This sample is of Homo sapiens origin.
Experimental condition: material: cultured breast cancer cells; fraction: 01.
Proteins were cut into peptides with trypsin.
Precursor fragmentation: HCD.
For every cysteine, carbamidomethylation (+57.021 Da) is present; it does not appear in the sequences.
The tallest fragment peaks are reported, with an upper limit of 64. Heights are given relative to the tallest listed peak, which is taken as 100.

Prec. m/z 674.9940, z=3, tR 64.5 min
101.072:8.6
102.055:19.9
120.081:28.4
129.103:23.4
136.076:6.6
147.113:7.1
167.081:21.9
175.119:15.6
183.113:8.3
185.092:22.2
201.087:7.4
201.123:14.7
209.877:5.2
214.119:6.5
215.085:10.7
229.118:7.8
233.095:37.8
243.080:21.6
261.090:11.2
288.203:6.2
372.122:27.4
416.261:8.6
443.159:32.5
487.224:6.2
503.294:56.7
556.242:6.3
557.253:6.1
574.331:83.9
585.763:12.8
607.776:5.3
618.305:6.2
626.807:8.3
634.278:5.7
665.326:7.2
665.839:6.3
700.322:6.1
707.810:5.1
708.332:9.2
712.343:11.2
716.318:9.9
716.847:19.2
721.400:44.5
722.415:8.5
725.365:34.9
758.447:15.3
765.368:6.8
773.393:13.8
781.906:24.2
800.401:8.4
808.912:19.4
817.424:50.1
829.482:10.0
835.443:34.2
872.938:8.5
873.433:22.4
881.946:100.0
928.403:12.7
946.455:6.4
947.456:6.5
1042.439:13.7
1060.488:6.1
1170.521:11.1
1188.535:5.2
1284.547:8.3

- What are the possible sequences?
  - EMEAIRTDNQNFASQLR (confidence 0.99)

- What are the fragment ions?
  [(101.072, "immonium Q"), (102.055, "a1"), (120.081, "immonium F"), (175.119, "y1"), (201.087, "int EA"), (233.095, "a2"), (243.080, "b2-H2O"), (261.090, "b2"), (288.203, "y2"), (372.122, "b3-H2O"), (416.261, "y3"), (443.159, "b4-H2O"), (487.224, "int RTDN"), (503.294, "y4"), (556.242, "b5-H2O"), (574.331, "y5"), (585.763, "b10-H2O 2+"), (712.343, "b6-H2O"), (716.318, "b12-H2O 2+"), (716.847, "y12-NH3 2+"), (721.400, "y6"), (725.365, "y12 2+"), (773.393, "y13-NH3 2+"), (781.906, "y13 2+"), (808.912, "y14-NH3 2+"), (817.424, "y14 2+"), (835.443, "y7"), (872.938, "y15-H2O 2+"), (873.433, "y15-NH3 2+"), (881.946, "y15 2+"), (1170.521, "b10-H2O"), (1188.535, "b10")]

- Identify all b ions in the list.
  b2 and b10.

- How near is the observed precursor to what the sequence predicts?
  Calculated m/z: 674.9936; error: +0.6 ppm.

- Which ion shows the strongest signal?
  Identity of m/z 881.946: y15 2+ - the last 15 residues (EAIRTDNQNFASQLR), charge 2+.